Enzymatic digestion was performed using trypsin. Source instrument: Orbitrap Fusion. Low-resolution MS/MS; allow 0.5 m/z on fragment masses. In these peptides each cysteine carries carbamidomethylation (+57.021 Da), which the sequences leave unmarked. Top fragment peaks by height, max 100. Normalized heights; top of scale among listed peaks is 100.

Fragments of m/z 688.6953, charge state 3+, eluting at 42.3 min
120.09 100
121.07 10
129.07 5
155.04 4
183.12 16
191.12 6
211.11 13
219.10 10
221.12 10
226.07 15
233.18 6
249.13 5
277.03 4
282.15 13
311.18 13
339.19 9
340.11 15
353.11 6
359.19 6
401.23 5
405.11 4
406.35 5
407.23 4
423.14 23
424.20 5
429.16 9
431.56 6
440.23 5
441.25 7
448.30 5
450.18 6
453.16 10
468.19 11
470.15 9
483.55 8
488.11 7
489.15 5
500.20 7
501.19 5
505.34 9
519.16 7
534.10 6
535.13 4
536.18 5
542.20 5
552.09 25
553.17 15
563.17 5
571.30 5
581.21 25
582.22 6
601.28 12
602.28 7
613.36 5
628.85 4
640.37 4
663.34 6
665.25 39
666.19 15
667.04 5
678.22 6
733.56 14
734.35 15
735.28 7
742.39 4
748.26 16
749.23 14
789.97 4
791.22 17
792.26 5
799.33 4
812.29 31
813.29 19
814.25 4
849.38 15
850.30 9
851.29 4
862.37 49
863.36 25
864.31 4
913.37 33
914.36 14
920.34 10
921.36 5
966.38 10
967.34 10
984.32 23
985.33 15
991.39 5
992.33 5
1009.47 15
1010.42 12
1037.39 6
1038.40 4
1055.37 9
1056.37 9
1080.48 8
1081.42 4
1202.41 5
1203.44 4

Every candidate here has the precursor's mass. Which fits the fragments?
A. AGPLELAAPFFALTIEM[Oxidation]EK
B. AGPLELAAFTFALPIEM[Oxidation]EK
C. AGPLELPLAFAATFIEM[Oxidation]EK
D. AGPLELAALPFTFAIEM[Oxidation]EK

Option C, AGPLELPLAFAATFIEM[Oxidation]EK. Totals of matched b and y ions: 15 for A, 13 for B, 24 for C and 15 for D.

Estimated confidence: near certain, 99%
Peaks accounted for: Imm-F = 120.09; b3 = 226.07; b4 = 339.19; y3-H2O = 405.11; y3 = 423.14; y3 iso1 = 424.20; b5-H2O = 450.18; b5 = 468.19; b10(2+) = 505.34; y4-H2O = 534.10; y4 = 552.09; b6-H2O = 563.17; b6 = 581.21; b6 iso1 = 582.22; y5 = 665.25; y5 iso1 = 666.19; b7 = 678.22; y13(2+) = 742.39; b8 = 791.22; b8 iso1 = 792.26; y6 = 812.29; y6 iso1 = 813.29; b9 = 862.37; y7 = 913.37; y7 iso1 = 914.36; y16(2+) = 920.34; y8-H2O = 966.38; y8-NH3 = 967.34; y8 = 984.32; y8 iso1 = 985.33; b10 = 1009.47; b10 iso1 = 1010.42; y9-H2O = 1037.39; y9 = 1055.37; b11 = 1080.48; b11 iso1 = 1081.42; y10 = 1202.41; y10 iso1 = 1203.44